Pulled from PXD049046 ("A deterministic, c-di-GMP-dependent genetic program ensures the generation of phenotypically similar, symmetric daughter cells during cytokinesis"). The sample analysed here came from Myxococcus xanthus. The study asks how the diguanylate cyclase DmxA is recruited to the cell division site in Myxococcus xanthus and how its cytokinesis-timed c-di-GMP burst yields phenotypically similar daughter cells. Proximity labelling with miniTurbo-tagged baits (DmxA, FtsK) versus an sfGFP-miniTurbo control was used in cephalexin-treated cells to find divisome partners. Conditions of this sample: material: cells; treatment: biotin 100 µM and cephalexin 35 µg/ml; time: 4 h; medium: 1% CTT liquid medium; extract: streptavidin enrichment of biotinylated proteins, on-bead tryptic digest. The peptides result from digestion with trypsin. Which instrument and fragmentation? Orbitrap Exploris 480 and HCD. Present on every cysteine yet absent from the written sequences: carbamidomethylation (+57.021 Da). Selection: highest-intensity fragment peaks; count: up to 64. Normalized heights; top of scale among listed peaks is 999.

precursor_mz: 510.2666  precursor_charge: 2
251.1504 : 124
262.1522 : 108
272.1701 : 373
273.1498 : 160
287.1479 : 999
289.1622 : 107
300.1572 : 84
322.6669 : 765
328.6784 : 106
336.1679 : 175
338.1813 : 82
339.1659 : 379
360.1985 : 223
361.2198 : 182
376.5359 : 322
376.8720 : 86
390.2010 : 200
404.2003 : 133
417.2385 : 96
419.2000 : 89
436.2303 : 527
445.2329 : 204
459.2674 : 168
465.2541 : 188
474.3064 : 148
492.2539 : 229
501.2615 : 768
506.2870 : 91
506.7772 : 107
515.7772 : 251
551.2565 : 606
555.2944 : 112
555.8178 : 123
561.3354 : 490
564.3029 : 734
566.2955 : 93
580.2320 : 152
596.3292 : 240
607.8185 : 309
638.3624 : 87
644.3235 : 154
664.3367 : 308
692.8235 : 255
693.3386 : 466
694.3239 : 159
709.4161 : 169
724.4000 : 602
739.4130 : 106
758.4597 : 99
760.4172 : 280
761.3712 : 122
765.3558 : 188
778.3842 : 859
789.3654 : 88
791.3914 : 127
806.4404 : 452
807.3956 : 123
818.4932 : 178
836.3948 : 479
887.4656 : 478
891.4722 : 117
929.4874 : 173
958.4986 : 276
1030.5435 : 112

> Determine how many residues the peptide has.
Residues: 8.

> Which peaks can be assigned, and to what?
778.38 -> y6, 501.26 -> parent-H2O²⁺, 551.26 -> y4, 436.23 -> y3, 339.17 -> b3-NH3, 664.34 -> y5, 891.47 -> y7, 289.16 -> y2, 566.30 -> b5-H2O, 419.20 -> y3-NH3, 338.18 -> b3-H2O

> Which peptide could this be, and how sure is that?
1. QLNLDFNR	99%
Probable co-eluting peptide: HVAHQAYYSLVSR (3+, m/z 510.93): 262.15 -> y2, 361.22 -> y3, 445.23 -> b4, 474.31 -> y4, 561.34 -> y5, 644.32 -> b6, 724.40 -> y6, 887.47 -> y7, 958.50 -> y8